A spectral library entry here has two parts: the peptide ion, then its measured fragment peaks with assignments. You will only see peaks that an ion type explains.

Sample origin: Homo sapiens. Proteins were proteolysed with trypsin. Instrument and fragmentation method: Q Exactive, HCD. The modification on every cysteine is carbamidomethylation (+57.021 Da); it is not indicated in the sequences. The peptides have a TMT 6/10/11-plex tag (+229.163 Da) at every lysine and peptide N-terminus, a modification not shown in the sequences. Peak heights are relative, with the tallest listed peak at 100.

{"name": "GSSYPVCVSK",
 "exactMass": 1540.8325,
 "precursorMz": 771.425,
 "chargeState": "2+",
 "ms2": [[230.17, 100, "whole tag"], [259.20, 7, "a1"], [287.19, 17, "b1"], [346.23, 9, "a2"], [357.16, 10, "int PVC"], [374.22, 13, "b2"], [376.28, 31, "y1"], [433.26, 11, "a3"], [461.26, 33, "b3"], [463.31, 29, "y2"], [562.38, 11, "y3"], [596.32, 42, "a4"], [606.31, 7, "b4-H2O"], [624.32, 53, "b4"], [721.37, 6, "b5"], [762.41, 10, "precursor-H2O²⁺"], [792.45, 10, "a6"], [820.44, 15, "b6"], [918.53, 56, "y6"], [952.47, 6, "a7"], [980.48, 15, "b7"], [1079.54, 9, "b8"], [1081.59, 10, "y7"], [1166.57, 6, "b9"]]}
Est. probability: 99%